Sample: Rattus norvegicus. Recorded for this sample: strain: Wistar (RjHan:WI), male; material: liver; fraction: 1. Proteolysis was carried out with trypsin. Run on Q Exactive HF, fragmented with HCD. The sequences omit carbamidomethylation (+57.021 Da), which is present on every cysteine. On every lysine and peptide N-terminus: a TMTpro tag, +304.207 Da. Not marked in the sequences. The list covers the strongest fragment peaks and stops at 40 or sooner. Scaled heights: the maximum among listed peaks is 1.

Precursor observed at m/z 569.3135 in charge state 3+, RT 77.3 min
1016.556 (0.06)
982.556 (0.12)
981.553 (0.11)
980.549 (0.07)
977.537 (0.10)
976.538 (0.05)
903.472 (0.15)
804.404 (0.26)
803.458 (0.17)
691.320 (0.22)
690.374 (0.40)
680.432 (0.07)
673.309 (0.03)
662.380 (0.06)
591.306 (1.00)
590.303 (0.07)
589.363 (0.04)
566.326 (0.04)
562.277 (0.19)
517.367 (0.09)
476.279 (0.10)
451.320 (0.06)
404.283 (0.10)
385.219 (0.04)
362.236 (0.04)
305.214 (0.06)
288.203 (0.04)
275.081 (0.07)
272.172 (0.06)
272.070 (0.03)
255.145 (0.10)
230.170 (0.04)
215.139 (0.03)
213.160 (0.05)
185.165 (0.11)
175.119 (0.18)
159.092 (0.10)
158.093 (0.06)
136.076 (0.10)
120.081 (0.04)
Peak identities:
175.119 → y1+
288.203 → y2+
562.277 → y4+
691.320 → y5+
804.404 → y6+
903.472 → y7+
1016.556 → y8+
362.236 → b1+
476.279 → b2+
591.306 → b3+
690.374 → b4+
803.458 → b5+
158.093 → y1-NH3+
385.219 → y3-NH3+
673.309 → y5-H2O+
662.380 → a4+
185.165 → int(VL-CO)
213.160 → int(VL)
275.081 → int(CN)
305.214 → tag ion
Ranking:
1. GNDVLVIECNLR | 0.99
Mods: only the fixed ones; Formula: C66[13C]7H125N19[15N]2O23S; Theoretical neutral mass: 1704.9153 Da; Explained intensity: 70%; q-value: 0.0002; From protein: Carbamoyl-phosphate synthase [ammonia], mitochondrial (Cps1, P07756); Residues: 1248-1259; Residues the ladder does not order: C9-N10